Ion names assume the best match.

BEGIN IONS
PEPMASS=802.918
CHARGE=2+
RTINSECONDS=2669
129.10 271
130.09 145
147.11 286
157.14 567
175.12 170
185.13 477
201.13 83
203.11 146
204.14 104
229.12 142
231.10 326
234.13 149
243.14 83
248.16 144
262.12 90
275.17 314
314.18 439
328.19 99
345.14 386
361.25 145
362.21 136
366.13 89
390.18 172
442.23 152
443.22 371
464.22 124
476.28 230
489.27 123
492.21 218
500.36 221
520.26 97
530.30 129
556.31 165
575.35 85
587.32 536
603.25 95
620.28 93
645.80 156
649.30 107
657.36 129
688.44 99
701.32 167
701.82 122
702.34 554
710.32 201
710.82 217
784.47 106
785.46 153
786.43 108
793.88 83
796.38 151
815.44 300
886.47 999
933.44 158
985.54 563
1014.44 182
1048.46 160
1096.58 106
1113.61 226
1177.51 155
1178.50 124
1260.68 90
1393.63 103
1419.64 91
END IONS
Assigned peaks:
- 886.47: y10
- 985.54: y11
- 702.34: y8
- 587.32: y7
- 345.14: b3
- 231.10: b2
- 275.17: y3
- 815.44: y9
- 147.11: y1
- 129.10: y1-18
- 1113.61: y12
- 492.21: b4
- 390.18: int NFQ
- 203.11: a2
- 130.09: y1-17
- 229.12: int ID
- 362.21: y4
- 530.30: y6
- 464.22: a4
- 1096.58: y12-17
- 204.14: y2
- 603.25: b5-17
- 620.28: b5
- 1260.68: y13
- 201.13: int ID-28
Top hit: TENFQVAIDGPASAGK
Assignment confidence: 90%
Formula: C69H109N19O25; Monoisotopic mass: 1603.7842 Da; Matched intensity: 50%; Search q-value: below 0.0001; Neutral mass: 1603.821 Da
Further peaks fit a co-eluting peptide: AIELEDHFENMGAK/2 at m/z 802.38, with b2 185.13, b3 314.18, y5 520.26, y6 649.30, y7 796.38, y8 933.44, y9 1048.46, y10 1177.51, y12 1419.64

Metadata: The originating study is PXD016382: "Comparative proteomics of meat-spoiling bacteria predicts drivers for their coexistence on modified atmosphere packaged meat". Conditions of this sample: material: bacterial cells; medium: meat simulation medium; time: exponential growth phase. Proteins were proteolysed with trypsin. Run on Q Exactive HF-X, fragmented with HCD.